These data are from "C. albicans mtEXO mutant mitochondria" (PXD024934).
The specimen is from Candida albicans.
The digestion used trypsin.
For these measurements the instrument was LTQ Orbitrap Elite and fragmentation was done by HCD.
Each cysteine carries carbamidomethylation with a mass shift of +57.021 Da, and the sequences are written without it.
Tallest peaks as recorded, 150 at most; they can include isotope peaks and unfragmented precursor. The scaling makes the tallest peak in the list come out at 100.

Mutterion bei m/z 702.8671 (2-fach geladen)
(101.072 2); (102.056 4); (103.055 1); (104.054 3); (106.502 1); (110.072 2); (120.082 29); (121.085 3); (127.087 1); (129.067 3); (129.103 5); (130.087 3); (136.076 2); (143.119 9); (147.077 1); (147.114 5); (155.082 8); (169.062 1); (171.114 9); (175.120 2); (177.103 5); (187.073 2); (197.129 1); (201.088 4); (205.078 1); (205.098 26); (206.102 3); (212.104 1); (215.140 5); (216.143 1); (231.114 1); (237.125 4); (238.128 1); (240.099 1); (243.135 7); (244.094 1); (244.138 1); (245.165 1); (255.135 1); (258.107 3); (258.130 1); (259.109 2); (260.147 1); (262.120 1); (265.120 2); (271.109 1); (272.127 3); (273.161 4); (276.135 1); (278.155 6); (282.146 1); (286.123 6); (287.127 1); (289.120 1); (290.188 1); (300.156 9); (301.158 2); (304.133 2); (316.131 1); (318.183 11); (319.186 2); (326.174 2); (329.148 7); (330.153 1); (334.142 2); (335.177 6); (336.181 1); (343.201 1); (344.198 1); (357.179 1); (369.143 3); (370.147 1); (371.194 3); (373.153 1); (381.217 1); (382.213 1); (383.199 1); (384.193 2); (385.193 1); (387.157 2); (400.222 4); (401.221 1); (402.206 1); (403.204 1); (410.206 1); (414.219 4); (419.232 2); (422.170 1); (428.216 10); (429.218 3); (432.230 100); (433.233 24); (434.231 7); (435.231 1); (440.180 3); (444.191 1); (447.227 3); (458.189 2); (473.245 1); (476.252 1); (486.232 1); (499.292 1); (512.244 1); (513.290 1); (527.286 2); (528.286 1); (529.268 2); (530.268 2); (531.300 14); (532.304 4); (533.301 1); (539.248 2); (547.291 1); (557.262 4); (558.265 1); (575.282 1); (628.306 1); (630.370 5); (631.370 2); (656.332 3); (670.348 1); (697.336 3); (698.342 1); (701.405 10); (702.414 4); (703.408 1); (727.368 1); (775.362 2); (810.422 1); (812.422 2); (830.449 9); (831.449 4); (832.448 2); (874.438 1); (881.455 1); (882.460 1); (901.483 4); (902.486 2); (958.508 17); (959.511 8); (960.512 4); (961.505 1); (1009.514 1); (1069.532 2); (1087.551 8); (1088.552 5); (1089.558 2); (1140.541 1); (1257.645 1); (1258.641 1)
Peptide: FGLEGAEAVVPGMK, probability 99%
Modified residues: none; Elemental formula: C63H101N15O19S; Precursor error: +5.5 ppm; Backbone bonds with an ion: 11 of 13; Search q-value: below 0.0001; Source protein: 2-oxoglutarate dehydrogenase, mitochondrial (KGD1, A0A1D8PJ26); Location: 261-274; Species: Candida albicans; Order not fixed by the main ion series: F1-G2, E7-A8
Ion assignments:
- 147.11: y1 +K
- 278.16: y2 +M
- 335.18: y3 +G
- 432.23: y4 +P
- 531.30: y5 +V
- 630.37: y6 +V
- 830.45: y8 +EA
- 901.48: y9 +A
- 958.51: y10 +G
- 1087.55: y11 +E
- 205.10: b2 +FG
- 318.18: b3 +L
- 447.23: b4 +E
- 575.28: b6 +GA
- 775.36: b8 +EA
- 874.44: b9 +V
- 129.10: y1-H2O
- 130.09: y1-NH3
- 260.15: y2-H2O
- 414.22: y4-H2O
- 1069.53: y11-H2O
- 486.23: b5-H2O
- 177.10: a2
- 290.19: a3
- 419.23: a4
- 547.29: a6
- 101.07: internal GA-CO
- 127.09: internal PG-CO
- 129.07: internal GA
- 143.12: internal GL-CO
- 155.08: internal PG
- 169.06: internal EG-H2O
- 171.11: internal GL
- 187.07: internal EG
- 197.13: internal VP
- 201.09: internal AE
- 215.14: internal LE-CO
- 243.14: internal LE
- 272.13: internal AEA
- 282.15: internal GLE-H2O
- 286.12: internal PGM
- 300.16: internal GLE
- 329.15: internal GAEA
- 357.18: internal GLEG
- 371.19: internal LEGA
- 385.19: internal VPGM
- 102.06: imm. E
- 104.05: imm. M
- 120.08: imm. F
- 121.09: imm. F+i
- 206.10: b2+i
- 216.14: internal LE-CO+i
- 244.14: internal LE+i
- 287.13: internal PGM+i
- 301.16: internal GLE+i
- 319.19: b3+i
- 330.15: internal GAEA+i
- 336.18: y3+i
- 433.23: y4+i
- 532.30: y5+i
- 631.37: y6+i
- 831.45: y8+i
- 832.45: y8+2i
- 902.49: y9+i
- 959.51: y10+i
- 960.51: y10+2i
- 1088.55: y11+i
- 1089.56: y11+2i